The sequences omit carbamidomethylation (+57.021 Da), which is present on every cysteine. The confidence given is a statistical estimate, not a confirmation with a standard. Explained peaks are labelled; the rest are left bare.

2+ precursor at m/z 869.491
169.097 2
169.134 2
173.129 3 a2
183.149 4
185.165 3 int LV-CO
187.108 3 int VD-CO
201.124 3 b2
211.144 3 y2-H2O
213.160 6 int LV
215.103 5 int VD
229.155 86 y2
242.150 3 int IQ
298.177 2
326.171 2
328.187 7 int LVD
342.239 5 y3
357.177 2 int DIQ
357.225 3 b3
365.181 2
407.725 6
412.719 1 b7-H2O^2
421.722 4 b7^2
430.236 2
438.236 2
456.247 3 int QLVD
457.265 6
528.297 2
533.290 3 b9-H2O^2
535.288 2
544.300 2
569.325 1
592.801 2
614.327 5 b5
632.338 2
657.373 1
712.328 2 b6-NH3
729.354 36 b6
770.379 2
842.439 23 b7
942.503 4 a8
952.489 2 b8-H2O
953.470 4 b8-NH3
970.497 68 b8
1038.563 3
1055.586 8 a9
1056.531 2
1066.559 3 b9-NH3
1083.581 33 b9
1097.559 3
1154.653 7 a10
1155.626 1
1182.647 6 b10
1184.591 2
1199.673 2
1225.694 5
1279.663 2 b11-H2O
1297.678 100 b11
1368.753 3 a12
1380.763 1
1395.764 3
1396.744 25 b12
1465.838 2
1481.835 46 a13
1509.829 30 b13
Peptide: SIRQEDIQLVDVLPL, 0.99
Modified residues: none
Elemental formula: C77H132N20O25
Theoretical neutral mass: 1736.9672 Da
Explained intensity: 89%
Bond coverage: 11 of 14
Taxon: Caenorhabditis elegans
Precursor neutral mass: 1736.967 Da
Cleavage: one end was not made by the enzyme

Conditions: The specimen is from Caenorhabditis elegans. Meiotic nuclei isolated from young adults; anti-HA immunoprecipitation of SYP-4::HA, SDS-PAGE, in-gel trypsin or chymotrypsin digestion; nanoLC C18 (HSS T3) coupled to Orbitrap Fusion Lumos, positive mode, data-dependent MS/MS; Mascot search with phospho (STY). Experimental condition: strain: syp-4::ha(ie29); gfp::cosa-1(meIs8); genotype: HA-tagged SYP-4, GFP-tagged COSA-1; material: meiotic nuclei from germline; time: young adult (48 hours after L1); medium: peptone-enriched nematode growth medium with E. coli OP50; treatment: bait: anti-HA antibody (SYP-4::HA); extract: anti-HA immunoprecipitation, in-gel digestion. Peptides were generated by digestion with chymotrypsin.